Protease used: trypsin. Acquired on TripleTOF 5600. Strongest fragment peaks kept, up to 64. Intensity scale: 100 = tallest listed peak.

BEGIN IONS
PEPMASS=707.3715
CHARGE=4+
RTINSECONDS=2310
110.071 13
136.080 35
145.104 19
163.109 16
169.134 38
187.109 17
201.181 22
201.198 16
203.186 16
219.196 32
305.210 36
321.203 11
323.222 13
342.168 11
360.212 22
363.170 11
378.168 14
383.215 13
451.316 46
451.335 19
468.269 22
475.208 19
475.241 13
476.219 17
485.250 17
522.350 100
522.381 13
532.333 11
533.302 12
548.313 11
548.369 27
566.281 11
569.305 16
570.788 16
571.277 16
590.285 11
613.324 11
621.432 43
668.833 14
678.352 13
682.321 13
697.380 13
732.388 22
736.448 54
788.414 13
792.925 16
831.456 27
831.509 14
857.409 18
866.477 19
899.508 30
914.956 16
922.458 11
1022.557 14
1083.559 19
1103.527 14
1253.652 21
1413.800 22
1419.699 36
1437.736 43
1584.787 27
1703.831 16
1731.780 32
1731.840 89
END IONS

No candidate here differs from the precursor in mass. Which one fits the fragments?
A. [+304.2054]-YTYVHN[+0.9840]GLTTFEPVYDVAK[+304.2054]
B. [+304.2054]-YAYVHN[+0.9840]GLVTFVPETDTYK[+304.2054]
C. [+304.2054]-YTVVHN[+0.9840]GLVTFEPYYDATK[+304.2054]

A, peptide [+304.2054]-YTYVHN[+0.9840]GLTTFEPVYDVAK[+304.2054].

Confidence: 85%
Peak annotations: 110.071 -> imm H, 305.210 -> cleaved tag, 360.212 -> y4-NH3 2+, 451.316 -> y1, 468.269 -> b1, 522.350 -> y2, 548.313 -> y7 2+, 570.788 -> b7 2+, 621.432 -> y3, 668.833 -> b9-H2O 2+, 732.388 -> b3, 736.448 -> y4, 831.456 -> b4, 857.409 -> b12-H2O 2+, 899.508 -> y5, 914.956 -> b13 2+, 1083.559 -> b6, 1103.527 -> b16 2+, 1253.652 -> b8, 1437.736 -> b10-H2O, 1584.787 -> b11-H2O, 1731.840 -> b12